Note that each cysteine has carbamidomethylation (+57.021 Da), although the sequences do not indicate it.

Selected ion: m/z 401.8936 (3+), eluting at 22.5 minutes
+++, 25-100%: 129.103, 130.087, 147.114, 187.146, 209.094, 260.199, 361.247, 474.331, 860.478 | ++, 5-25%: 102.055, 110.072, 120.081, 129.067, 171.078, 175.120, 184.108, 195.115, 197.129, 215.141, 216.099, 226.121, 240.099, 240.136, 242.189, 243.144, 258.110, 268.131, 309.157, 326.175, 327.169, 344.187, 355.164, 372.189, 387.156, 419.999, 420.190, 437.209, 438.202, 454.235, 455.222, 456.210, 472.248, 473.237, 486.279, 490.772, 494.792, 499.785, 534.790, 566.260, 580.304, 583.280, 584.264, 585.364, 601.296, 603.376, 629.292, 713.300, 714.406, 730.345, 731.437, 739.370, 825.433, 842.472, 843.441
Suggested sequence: TNKEQEITIK [secure]
Modified residues: none | Formula: C51H90N14O19 | Calculated monoisotopic mass: 1202.6507 Da | Backbone bonds with an ion: 8 of 9 | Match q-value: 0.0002 | Precursor neutral mass: 1202.659 Da | Order not shown by the fragments: T1-N2
Ions assigned:
m/z 102.055: imm. E
m/z 129.103: y1-H2O+
m/z 130.087: y1-NH3+
m/z 147.114: y1+
m/z 187.146: internal-IT-CO
m/z 197.129: internal-IT-H2O
m/z 215.141: internal-IT
m/z 216.099: b2+
m/z 240.099: internal-EQ-H2O
m/z 242.189: y2-H2O+
m/z 258.110: internal-EQ
m/z 260.199: y2+
m/z 326.175: internal-EIT-H2O
m/z 327.169: b3-NH3+
m/z 344.187: internal-EIT
m/z 361.247: y3+
m/z 372.189: internal-NKE
m/z 387.156: internal-EQE
m/z 455.222: b4-H2O+
m/z 456.210: b4-NH3+
m/z 473.237: b4+
m/z 474.331: y4+
m/z 486.279: y8-NH3++
m/z 494.792: y8++
m/z 583.280: b5-H2O+
m/z 584.264: b5-NH3+
m/z 585.364: y5-H2O+
m/z 601.296: b5+
m/z 603.376: y5+
m/z 714.406: y6-NH3+
m/z 730.345: b6+
m/z 731.437: y6+
m/z 842.472: y7-H2O+
m/z 843.441: y7-NH3+
m/z 860.478: y7+

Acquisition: The proteins were cleaved with trypsin. Spectra were recorded on Orbitrap Fusion Lumos using HCD fragmentation.